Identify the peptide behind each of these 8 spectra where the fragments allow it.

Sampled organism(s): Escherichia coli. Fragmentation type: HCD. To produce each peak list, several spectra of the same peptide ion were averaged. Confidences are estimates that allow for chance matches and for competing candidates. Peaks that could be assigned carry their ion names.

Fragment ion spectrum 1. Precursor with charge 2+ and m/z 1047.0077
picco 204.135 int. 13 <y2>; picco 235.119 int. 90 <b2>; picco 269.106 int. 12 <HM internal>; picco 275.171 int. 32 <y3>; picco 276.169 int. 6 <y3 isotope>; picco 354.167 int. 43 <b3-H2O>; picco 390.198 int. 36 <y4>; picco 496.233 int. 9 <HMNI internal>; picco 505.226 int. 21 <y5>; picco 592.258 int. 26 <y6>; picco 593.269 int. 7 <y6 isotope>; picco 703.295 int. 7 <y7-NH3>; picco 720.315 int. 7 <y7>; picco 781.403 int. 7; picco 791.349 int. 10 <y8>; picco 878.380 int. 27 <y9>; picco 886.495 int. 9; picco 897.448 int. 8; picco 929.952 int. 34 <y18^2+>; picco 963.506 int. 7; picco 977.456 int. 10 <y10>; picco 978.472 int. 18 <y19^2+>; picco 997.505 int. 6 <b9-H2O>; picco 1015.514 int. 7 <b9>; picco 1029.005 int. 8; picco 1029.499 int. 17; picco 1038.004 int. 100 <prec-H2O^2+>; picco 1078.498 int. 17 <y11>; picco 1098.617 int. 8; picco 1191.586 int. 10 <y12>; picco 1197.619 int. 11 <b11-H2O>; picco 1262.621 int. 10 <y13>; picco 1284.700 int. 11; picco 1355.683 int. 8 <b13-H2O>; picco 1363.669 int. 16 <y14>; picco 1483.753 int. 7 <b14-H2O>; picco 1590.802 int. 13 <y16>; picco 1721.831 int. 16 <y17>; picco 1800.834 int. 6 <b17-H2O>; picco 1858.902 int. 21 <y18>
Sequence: HPHMNITALTVSAQSN(deam)DAGK (confidence 0.99)
Molecular formula: C87H141N27O31S
Theoretical neutral mass: 2092.0008 Da
Matched intensity: 90%

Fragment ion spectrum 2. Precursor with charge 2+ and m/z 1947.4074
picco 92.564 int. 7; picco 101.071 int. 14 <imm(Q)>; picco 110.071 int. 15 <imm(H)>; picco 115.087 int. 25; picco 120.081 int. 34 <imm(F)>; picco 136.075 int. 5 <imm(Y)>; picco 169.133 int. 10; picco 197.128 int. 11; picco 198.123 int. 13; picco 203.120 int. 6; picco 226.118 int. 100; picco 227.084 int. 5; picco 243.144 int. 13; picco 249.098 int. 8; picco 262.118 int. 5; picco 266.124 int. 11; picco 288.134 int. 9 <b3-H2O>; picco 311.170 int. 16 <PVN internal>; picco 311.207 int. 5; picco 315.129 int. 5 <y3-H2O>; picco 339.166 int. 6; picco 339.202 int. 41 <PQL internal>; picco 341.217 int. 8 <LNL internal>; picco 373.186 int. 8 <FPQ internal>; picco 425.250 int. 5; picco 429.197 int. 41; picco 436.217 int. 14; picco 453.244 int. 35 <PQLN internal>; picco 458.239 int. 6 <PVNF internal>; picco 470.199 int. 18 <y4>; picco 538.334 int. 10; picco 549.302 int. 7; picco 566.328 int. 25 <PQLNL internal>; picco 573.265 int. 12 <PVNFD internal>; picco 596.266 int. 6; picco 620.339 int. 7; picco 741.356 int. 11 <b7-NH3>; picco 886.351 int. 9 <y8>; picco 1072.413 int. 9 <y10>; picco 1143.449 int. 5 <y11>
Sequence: GTFPQLNLAPVNFDALFMNYLQQQAGEGTEEHQDA (confidence 0.60); anything else (confidence 0.40)

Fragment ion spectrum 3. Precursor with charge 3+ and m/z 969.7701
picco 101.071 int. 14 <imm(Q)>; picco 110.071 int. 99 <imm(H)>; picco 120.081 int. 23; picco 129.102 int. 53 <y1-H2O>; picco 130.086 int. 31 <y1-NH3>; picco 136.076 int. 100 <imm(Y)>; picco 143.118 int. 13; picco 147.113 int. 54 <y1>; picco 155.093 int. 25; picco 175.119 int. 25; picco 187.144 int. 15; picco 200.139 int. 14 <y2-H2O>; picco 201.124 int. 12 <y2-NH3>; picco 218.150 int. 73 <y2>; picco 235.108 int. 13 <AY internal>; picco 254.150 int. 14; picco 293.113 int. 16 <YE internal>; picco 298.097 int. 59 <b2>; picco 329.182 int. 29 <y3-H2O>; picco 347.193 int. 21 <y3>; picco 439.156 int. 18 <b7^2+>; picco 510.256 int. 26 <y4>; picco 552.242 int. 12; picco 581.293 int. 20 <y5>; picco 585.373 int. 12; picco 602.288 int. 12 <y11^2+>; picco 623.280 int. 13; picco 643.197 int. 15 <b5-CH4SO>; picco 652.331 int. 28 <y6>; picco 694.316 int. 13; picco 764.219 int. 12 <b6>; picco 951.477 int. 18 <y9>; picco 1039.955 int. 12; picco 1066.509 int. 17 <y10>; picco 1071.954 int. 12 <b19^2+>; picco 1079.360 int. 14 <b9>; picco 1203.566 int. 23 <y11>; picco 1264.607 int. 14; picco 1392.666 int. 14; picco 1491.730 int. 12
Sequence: HC(cam)M(ox)M(ox)N(deam)GLDSIGLTLQHDDAIAAYEAK (confidence 0.99)
Molecular formula: C121H191N33O44S3
Theoretical neutral mass: 2906.2885 Da
Matched intensity: 79%

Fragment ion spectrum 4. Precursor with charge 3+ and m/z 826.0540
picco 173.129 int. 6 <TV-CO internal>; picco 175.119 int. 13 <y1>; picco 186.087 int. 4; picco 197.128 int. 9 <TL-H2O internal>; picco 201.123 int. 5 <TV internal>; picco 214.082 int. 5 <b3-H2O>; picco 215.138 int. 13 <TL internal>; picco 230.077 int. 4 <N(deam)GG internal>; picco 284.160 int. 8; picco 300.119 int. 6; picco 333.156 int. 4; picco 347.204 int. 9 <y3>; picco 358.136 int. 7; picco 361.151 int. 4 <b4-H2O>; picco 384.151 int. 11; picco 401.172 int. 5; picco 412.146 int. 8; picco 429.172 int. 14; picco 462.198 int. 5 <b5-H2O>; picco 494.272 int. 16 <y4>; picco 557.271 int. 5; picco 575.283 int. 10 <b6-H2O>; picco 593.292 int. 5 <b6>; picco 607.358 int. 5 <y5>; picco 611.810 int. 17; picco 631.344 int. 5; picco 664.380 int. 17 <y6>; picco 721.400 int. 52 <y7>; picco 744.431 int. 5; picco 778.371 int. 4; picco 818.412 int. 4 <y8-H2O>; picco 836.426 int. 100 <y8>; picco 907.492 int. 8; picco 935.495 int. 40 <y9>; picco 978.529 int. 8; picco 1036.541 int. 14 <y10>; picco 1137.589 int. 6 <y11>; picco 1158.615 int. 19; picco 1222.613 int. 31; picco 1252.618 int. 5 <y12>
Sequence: GSSFTLN(deam)AGDTATDTTVN(deam)GGLFTAR (confidence 0.99)
Molecular formula: C104H162N28O42
Theoretical neutral mass: 2475.1401 Da
Matched intensity: 67%

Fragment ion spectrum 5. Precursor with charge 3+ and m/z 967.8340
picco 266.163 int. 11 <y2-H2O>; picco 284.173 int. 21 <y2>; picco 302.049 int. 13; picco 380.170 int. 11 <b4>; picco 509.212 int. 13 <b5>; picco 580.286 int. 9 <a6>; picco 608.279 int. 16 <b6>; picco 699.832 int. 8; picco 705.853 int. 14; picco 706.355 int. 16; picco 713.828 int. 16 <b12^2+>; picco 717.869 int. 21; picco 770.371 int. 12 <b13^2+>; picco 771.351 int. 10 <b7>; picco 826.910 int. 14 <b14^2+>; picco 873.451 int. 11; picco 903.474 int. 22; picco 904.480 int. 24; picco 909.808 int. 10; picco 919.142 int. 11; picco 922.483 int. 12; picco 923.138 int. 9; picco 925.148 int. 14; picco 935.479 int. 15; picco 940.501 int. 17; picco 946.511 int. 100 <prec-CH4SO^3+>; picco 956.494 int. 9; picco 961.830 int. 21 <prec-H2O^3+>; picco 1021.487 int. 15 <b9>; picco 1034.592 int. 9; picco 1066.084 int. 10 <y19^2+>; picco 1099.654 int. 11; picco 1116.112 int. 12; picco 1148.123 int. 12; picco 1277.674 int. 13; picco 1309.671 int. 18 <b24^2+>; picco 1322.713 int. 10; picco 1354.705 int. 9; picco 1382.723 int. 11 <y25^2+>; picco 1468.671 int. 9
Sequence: HGGQEVYHIHMHLLGGRPLGPM(ox)LAHK (confidence 0.90)
Molecular formula: C129H201N41O32S2
Theoretical neutral mass: 2900.4803 Da
Matched intensity: 50%

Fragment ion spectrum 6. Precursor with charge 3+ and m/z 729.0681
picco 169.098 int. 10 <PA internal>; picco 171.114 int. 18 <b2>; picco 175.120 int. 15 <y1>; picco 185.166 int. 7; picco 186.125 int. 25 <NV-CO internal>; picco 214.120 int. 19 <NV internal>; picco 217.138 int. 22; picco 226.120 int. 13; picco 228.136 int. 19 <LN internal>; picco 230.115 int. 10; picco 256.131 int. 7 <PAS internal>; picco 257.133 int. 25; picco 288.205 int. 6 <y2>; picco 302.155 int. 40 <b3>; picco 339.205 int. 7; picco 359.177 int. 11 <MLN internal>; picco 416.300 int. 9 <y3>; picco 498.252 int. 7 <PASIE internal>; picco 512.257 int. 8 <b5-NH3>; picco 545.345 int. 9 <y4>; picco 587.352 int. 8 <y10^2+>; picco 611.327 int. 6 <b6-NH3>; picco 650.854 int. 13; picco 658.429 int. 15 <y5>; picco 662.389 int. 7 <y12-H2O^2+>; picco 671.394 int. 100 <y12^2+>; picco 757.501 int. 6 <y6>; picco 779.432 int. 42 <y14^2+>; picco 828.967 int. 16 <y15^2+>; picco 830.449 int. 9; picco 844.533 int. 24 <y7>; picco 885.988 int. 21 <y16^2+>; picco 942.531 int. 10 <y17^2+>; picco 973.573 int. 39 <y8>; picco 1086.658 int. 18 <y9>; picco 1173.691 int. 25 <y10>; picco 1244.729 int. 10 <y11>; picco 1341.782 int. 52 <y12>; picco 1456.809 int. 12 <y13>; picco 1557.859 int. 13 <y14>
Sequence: GLMLNVTDPASIESVLEKIR (confidence 0.99)
Molecular formula: C95H165N25O31S
Theoretical neutral mass: 2184.1824 Da
Matched intensity: 86%

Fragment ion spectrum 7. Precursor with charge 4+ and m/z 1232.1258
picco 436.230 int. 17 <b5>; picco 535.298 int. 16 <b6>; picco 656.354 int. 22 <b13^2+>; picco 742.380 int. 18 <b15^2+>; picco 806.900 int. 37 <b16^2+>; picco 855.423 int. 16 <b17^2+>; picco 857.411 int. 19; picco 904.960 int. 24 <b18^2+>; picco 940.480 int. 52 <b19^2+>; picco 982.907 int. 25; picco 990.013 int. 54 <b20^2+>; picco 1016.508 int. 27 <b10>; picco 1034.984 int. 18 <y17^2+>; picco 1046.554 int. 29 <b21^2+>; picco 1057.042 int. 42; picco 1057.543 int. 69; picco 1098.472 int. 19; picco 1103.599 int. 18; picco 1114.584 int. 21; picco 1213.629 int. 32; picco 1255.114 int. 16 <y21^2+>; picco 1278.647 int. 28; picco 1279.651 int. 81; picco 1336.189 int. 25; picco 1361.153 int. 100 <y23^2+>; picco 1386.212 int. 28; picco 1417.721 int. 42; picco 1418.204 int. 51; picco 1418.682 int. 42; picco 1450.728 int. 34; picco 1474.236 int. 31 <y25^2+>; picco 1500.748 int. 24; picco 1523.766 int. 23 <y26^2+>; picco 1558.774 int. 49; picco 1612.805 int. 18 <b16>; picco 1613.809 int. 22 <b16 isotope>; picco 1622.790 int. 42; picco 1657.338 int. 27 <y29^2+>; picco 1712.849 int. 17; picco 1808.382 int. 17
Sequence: GLGHAVLC(cam)AHPVVGDEPVAVILPDVILDEYESDLSQDNLAEMIRR (confidence 0.90)
Molecular formula: C215H346N58O70S2
Theoretical neutral mass: 4924.4739 Da
Matched intensity: 44%

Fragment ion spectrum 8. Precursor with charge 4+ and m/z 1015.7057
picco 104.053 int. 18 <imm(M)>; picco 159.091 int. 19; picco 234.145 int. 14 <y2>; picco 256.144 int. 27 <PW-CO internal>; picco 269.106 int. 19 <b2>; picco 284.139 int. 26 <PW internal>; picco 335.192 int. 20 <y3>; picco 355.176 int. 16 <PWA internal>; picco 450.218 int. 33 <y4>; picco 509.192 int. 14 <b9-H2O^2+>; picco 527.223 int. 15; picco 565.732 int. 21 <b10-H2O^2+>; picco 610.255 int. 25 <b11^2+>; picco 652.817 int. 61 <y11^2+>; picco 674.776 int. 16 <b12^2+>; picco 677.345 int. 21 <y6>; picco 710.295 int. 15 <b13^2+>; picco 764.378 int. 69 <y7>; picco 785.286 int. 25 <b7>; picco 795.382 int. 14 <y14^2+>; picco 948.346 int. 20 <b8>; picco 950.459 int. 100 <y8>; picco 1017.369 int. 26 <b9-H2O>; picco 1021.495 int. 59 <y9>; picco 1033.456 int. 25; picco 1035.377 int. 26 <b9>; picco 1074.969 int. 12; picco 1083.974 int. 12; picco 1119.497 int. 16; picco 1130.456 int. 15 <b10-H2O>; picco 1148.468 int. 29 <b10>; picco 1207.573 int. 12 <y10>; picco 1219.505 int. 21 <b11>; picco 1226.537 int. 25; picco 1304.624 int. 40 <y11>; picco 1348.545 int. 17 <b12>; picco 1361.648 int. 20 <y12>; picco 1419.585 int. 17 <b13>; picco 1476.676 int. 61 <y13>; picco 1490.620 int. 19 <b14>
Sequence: HMNADTDYSIAEAAFN(deam)KGETAMTIN(deam)GPWAWSNIDTSK (confidence 0.99)
Molecular formula: C176H259N45O62S2
Theoretical neutral mass: 4058.7939 Da
Matched intensity: 88%